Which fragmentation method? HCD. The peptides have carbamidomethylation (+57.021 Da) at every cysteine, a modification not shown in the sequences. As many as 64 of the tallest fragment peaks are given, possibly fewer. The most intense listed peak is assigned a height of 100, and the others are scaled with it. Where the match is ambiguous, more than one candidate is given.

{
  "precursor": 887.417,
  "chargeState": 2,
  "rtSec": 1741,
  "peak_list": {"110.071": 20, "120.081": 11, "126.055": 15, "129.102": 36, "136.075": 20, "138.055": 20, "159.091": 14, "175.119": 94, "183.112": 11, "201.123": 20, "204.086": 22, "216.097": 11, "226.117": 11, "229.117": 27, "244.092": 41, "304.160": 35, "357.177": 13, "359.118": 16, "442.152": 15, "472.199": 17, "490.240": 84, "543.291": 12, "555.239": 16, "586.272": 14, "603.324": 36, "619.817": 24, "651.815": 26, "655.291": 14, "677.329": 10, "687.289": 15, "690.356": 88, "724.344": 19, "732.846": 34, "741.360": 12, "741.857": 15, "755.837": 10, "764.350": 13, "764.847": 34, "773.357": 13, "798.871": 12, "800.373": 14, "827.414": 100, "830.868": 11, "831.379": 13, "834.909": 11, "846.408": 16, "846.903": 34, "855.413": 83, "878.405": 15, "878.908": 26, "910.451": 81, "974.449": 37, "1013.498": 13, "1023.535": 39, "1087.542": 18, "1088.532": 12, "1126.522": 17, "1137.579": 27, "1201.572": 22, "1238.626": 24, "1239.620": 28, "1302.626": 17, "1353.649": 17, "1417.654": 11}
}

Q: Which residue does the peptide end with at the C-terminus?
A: R, arginine.

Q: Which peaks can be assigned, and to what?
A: 110.071: H immonium, 159.091: W immonium, 175.119: y1, 201.123: a2, 216.097: internal TN, 229.117: b2, 244.092: internal DQ, 304.160: y2, 357.177: b3, 359.118: internal DQD, 472.199: b4, 490.240: y3, 555.239: b5-H2O, 603.324: y4, 619.817: y10-CH4SO++, 651.815: y10++, 687.289: b6, 690.356: y5, 741.360: y12-CH4SO++, 741.857: y12-CH4SO++ 13C, 764.350: y12-H2O++, 764.847: y12-NH3++, 773.357: y12++, 798.871: y13-CH4SO++, 800.373: b7, 827.414: y6, 830.868: y13++, 855.413: parent-CH4SO++, 878.405: parent-H2O++, 878.908: parent-NH3++, 910.451: y7-CH4SO, 974.449: y7, 1023.535: y8-CH4SO, 1087.542: y8, 1137.579: y9-CH4SO, 1201.572: y9, 1238.626: y10-CH4SO, 1239.620: y10-CH4SO 13C, 1302.626: y10, 1353.649: y11-CH4SO, 1417.654: y11

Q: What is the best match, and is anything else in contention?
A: LDQDTNLM[Oxidation]HSIWER, probability 99%

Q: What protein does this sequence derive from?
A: Epididymis-specific alpha-mannosidase (MAN2B2, Q9Y2E5), residues 592 to 605.

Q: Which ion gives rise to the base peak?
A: That peak, m/z 827.414, is y6: the last 6 residues (HSIWER), charge 1+.

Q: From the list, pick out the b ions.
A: b2, b3, b4, b6 and b7.

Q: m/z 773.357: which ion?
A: That's y12++ at m/z 773.357, in other words the last 12 residues (QDTNLMHSIWER), charge 2+.